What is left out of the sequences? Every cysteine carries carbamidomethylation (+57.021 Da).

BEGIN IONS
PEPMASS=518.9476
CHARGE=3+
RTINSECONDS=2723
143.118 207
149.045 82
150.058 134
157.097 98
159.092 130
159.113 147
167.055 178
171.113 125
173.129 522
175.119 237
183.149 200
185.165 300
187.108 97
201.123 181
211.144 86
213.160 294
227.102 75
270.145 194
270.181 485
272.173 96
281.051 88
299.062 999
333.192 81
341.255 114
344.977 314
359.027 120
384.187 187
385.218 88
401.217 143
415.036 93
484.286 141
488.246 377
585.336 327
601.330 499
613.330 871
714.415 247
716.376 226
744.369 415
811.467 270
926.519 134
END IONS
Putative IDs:
* REVVEMPLLSPER | high, 99%
Modified residues: none | Calculated monoisotopic mass: 1553.8236 Da | Intensity explained: 42% | Bond coverage: 9 of 12 | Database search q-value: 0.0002 | Protein: 26S proteasome regulatory subunit 7 homolog (MMYC01_202595, A0A175WBA2) | Species: Madurella mycetomatis | Precursor neutral mass: 1553.821 Da | Specificity: one end was not made by the enzyme | Order taken from the database: R1-V3, P11-E12
Labelled peaks:
ion	m/z
y1	175.119
y3-NH3	384.187
b3	385.218
y3	401.217
b4	484.286
y4	488.246
a5	585.336
y5	601.330
b5	613.330
y6	714.415
a6	716.376
b6	744.369
y7	811.467

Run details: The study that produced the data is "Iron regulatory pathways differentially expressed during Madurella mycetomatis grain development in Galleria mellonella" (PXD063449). The sample is from Madurella mycetomatis. Recorded for this sample: strain: MM55; material: mycelia; treatment: iron limitation; time: 7 days; medium: iron-deplete yeast nitrogen base with glucose and glutamine, pH 6.5; extract: SDS lysate, FASP tryptic digest. Digestion of the proteins employed trypsin. Measured on Q Exactive (HCD).